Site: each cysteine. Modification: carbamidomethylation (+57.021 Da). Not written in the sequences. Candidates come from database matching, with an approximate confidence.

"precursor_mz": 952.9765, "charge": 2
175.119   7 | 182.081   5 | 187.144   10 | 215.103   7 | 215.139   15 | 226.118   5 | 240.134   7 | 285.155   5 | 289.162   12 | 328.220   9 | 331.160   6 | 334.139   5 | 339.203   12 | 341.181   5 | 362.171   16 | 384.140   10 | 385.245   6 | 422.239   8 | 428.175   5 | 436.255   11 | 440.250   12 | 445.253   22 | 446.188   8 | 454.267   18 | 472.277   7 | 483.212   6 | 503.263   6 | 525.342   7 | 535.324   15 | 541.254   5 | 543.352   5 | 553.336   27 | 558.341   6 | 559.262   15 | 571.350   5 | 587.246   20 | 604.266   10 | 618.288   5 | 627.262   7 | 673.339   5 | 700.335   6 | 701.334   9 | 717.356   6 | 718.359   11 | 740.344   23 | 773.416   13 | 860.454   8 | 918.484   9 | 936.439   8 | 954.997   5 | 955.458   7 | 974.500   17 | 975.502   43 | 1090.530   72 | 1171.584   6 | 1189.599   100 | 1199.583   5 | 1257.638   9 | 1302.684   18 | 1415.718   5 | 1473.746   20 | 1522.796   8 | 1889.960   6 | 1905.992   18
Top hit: VDFAGNIVDGGSTNLGVNR
Assignment confidence: very high, 99%
Modified residues: none
Elemental formula: C80H129N25O29
Error: -0.2 ppm
Backbone bonds with an ion: 12 of 18
Measured neutral mass: 1903.938 Da
Residues the ladder does not order: V1-D2, A4-G5, V8-D9, T13-N14, G16-V17
Fragment assignments: y1+ at 175.119, b2+ at 215.103, y2+ at 289.162, b3+ at 362.171, y4+ at 445.253, y5+ at 558.341, b6-NH3+ at 587.246, b6+ at 604.266, b7-NH3+ at 700.335, b7+ at 717.356, y7+ at 773.416, y8+ at 860.454, y10+ at 974.500, y12-NH3+ at 1171.584, y14+ at 1415.718

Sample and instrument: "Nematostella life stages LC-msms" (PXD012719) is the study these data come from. The sample was obtained from Nematostella vectensis. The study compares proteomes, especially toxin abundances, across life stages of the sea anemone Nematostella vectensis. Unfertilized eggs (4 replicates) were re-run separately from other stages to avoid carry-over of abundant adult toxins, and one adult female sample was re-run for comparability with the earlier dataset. The enzyme used for digestion was trypsin. Spectra from Q Exactive. Processing: isotope clusters collapsed and converted to charge 1; other peaks left as measured.